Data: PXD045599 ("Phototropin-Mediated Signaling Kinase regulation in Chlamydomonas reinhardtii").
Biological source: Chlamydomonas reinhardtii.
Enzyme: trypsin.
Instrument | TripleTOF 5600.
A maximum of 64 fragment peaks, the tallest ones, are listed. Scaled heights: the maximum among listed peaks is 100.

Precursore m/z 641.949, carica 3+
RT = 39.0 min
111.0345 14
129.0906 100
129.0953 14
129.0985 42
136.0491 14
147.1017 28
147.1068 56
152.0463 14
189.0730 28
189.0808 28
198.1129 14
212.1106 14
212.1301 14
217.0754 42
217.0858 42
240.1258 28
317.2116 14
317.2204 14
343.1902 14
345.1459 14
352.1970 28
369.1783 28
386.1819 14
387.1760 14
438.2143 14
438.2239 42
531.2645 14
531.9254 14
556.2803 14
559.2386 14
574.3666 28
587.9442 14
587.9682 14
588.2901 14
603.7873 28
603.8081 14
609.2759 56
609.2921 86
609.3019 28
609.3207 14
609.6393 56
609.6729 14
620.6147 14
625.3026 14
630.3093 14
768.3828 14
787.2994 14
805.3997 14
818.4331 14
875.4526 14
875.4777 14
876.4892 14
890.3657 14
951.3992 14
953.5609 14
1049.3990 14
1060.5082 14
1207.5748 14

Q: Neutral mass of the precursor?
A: 1922.825 Da, from (m/z − 1.00728) × 3.

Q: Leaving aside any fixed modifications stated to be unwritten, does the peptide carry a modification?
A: Yes, the peptide is modified: oxidation on M4 and phosphorylation on S6.

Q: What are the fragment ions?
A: 317.2204 y3, 574.3666 y5, 352.1970 y6 2+, 818.4331 y7, 875.4526 y8, 438.2239 y8 2+, 217.0858 b2, 345.1459 b3, 603.7873 y11-H3PO4 2+, 805.3997 y14-H3PO4 2+, 556.2803 b5-CH4SO, 951.3992 b8-H3PO4, 609.2759 parent-H3PO4 3+, 620.6147 parent-CH4SO 3+

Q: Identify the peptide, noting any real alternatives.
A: SEQM(+15.99)KS(+79.97)FDGDEKEAVK
P(correct): 0.99